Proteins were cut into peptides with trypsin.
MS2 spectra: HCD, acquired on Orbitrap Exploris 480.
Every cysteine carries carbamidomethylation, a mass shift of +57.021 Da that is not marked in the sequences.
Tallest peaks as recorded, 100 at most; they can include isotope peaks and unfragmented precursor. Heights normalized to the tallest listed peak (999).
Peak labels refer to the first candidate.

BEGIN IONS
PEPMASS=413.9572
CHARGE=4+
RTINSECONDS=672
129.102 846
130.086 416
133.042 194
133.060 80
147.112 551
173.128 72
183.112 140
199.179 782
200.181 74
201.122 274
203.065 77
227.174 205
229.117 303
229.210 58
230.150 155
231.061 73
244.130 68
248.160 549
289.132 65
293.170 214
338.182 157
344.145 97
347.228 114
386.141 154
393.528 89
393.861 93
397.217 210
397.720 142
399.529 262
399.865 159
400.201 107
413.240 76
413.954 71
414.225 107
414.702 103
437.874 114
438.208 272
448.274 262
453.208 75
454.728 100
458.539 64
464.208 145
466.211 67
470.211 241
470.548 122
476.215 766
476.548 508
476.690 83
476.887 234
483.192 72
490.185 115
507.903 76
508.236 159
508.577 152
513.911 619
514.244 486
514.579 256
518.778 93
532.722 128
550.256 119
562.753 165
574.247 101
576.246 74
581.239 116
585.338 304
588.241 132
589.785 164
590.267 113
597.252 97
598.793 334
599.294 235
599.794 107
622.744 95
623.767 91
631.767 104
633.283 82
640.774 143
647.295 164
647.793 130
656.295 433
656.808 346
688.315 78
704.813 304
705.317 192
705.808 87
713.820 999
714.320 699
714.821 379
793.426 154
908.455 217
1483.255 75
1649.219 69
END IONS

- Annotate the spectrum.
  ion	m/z
y1 +K	147.112
y2 +T	248.160
y3 +V	347.228
y4 +T	448.274
y5 +H	585.338
y5²⁺	293.170
y7 +HA	793.426
y7²⁺	397.217
y8 +D	908.455
y8²⁺	454.728
y9²⁺ +K	518.778
y10²⁺ +C	598.793
y10³⁺	399.529
y11³⁺ +D	437.874
y12²⁺ +D	713.820
y12³⁺	476.215
y13³⁺ +L	513.911
b2 +IL	227.174
y1-H2O	129.102
y1-NH3	130.086
y2-H2O	230.150
y10-H2O²⁺	589.785
y11-H2O²⁺	647.295
y12-H2O²⁺	704.813
a2	199.179
precursor⁴⁺	413.954
int TV-CO	173.128
int TV-H2O	183.112
int TV	201.122
int DD-CO	203.065
int LD	229.117
int DD	231.061
int KD	244.130
int CK	289.132
int HTV	338.182
int LDD	344.145
imm. C(cam)	133.042
a2+i	200.181
y7²⁺+i	397.720
y10³⁺+i	399.865
y10³⁺+2i	400.201
y12³⁺+i	476.548
y12³⁺+2i	476.887
y13³⁺+i	514.244
y13³⁺+2i	514.579
y10²⁺+i	599.294
y10²⁺+2i	599.794
y11-H2O²⁺+i	647.793
y12-H2O²⁺+i	705.317
y12²⁺+i	714.320
y12²⁺+2i	714.821

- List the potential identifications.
  ILDDCKDHAHTVTK
Confidence in the match: 99%
Other contenders: none found

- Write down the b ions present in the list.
  b2.